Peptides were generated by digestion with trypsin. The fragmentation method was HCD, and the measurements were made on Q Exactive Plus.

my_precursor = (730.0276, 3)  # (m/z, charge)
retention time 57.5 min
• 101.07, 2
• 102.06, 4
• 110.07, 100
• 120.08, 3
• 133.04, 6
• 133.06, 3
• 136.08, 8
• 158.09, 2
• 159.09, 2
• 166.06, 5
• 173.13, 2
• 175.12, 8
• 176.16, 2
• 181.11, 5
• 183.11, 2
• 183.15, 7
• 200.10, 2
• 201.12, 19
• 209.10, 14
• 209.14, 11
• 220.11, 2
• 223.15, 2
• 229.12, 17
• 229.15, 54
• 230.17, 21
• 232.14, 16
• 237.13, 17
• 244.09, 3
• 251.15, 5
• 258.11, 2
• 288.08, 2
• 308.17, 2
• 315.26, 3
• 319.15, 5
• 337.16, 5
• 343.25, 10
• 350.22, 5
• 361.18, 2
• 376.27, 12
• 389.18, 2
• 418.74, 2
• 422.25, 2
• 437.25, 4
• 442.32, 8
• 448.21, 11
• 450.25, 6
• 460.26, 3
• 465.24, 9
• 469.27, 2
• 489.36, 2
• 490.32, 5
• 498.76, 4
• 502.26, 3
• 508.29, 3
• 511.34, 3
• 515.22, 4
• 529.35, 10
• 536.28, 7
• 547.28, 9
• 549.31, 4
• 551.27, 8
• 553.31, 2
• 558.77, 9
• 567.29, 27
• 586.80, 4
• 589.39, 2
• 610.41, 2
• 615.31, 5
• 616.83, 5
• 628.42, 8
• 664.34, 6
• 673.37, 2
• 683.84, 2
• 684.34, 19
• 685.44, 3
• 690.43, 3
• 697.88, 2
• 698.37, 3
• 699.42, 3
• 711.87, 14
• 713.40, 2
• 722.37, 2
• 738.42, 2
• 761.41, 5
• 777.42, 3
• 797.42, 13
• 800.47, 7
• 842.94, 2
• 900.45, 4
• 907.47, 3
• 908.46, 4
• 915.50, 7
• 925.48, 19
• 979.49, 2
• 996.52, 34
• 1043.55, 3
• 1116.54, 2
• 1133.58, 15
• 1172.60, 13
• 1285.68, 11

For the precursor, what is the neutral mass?
2187.061 Da, which is the difference m/z − 1.00728 multiplied by 3.

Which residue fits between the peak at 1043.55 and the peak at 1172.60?
Here the gap is 129.05, a match for glutamate (E) with its residue mass of 129.04.

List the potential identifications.
1) (tmt)-IVSVGDDQEIHVYDC(cam)PI 99%

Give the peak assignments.
| m/z | ion |
|---|---|
| 101.07 | imm(Q) |
| 102.06 | imm(E) |
| 110.07 | imm(H) |
| 133.04 | imm(C(cam)) |
| 136.08 | imm(Y) |
| 229.15 | y2 |
| 230.17 | intact tag |
| 288.08 | int GDD |
| 315.26 | a1 |
| 343.25 | b1 |
| 350.22 | int IHV |
| 389.18 | y3 |
| 442.32 | b2 |
| 511.34 | b3-H2O |
| 515.22 | int HVYD |
| 529.35 | b3 |
| 610.41 | b4-H2O |
| 628.42 | b4 |
| 685.44 | b5 |
| 711.87 | b11(2+) |
| 761.41 | b12(2+) |
| 800.47 | b6 |
| 842.94 | b13(2+) |
| 900.45 | b14(2+) |
| 915.50 | b7 |
| 1043.55 | b8 |
| 1172.60 | b9 |
| 1285.68 | b10 |

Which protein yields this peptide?
Superkiller complex protein 8 (Skic8, Q9ERF3), residues 289 to 305.

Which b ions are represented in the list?
b1, b2, b3, b4, b5, b6, b7, b8, b9, b10, b11, b12, b13 and b14.

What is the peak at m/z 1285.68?
Ion b10 is the peak at m/z 1285.68: the first 10 residues (IVSVGDDQEI), charge 1+.